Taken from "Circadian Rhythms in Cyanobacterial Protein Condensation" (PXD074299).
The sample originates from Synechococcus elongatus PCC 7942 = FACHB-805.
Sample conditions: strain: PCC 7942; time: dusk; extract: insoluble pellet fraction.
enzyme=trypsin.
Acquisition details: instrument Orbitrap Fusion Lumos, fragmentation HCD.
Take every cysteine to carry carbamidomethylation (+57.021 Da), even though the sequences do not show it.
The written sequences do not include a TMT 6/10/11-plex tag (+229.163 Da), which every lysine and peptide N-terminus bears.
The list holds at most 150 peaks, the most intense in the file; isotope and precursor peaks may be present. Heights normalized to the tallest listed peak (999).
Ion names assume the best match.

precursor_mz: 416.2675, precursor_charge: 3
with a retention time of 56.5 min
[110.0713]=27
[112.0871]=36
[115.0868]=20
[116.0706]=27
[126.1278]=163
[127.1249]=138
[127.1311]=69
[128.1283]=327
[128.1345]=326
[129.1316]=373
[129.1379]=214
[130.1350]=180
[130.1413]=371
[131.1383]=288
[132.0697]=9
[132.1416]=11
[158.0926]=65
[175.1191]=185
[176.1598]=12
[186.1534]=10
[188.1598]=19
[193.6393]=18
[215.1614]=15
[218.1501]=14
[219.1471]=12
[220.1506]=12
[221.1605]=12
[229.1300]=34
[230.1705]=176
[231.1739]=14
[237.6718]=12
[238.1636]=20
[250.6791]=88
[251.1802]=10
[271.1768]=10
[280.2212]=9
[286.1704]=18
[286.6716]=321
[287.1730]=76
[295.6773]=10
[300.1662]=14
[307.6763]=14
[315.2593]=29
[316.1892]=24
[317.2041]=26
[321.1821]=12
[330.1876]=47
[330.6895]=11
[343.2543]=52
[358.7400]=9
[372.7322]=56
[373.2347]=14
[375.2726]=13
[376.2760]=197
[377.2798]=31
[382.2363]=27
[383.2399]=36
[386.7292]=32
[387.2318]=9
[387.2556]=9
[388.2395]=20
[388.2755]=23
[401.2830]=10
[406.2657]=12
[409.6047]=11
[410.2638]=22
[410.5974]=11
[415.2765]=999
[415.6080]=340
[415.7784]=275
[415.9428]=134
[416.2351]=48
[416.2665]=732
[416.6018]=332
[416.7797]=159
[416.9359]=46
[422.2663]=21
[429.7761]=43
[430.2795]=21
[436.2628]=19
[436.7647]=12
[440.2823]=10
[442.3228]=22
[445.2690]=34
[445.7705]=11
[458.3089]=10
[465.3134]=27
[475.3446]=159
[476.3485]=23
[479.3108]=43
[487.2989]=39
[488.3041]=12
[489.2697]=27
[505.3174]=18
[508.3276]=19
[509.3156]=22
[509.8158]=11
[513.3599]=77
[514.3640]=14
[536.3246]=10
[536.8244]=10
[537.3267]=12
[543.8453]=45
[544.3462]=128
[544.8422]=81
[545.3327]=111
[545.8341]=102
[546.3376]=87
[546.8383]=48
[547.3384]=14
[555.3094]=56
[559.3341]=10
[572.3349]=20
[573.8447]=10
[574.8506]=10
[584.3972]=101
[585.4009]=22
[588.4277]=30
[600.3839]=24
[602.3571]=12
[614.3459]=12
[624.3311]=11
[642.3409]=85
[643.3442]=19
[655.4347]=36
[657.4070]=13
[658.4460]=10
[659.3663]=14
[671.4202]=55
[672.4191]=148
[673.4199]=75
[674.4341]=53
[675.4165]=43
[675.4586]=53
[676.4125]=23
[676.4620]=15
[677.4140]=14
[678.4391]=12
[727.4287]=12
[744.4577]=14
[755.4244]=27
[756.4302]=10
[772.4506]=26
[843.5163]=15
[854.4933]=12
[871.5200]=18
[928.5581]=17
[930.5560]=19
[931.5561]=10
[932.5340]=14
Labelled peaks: imm(R-NH3) (112.0871), reporter (126.1278), reporter (127.1249), reporter (127.1311), reporter (128.1283), reporter (128.1345), reporter (129.1316), reporter (129.1379), reporter (130.1350), reporter (130.1413), reporter (131.1383), reporter M+1 (132.1416), b1^2 (193.6393), b2-H2O^2 (220.1506), cleaved tag (230.1705), cleaved tag M+1 (231.1739), b3^2 (286.6716), b3^2 M+1 (287.1730), b4-H2O^2 (321.1821), b4^2 (330.1876), b4^2 M+1 (330.6895), y1 (376.2760), y1 M+1 (377.2798), b5^2 (386.7292), b5^2 M+1 (387.2318), precursor-H2O^3 (410.2638), precursor-H2O^3 M+1 (410.5974), precursor^3 (416.2665), precursor^3 M+1 (416.6018), precursor^3 M+2 (416.9359), b6^2 (436.2628), b6^2 M+1 (436.7647), b2-NH3 (440.2823), y2 (475.3446), y2 M+1 (476.3485), b3-NH3 (555.3094), b3 (572.3349), y3 (588.4277), b4-NH3 (642.3409), b4-NH3 M+1 (643.3442), b4 (659.3663), y4 (675.4586), y4 M+1 (676.4620), a5 (744.4577), b5-NH3 (755.4244), b5-NH3 M+1 (756.4302), b5 (772.4506), y6-H2O (843.5163), b6-NH3 (854.4933), b6 (871.5200)
Assignment: RADSLVK (prob. 99%)
Modified residues: only the fixed ones | Chemical formula: C49[13C]8H101N13[15N]2O15 | Calculated monoisotopic mass: 1245.7811 Da | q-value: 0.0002 | Source protein: Outer membrane protein (Synpcc7942_0620, Q31QL7) | Position in protein: 73-79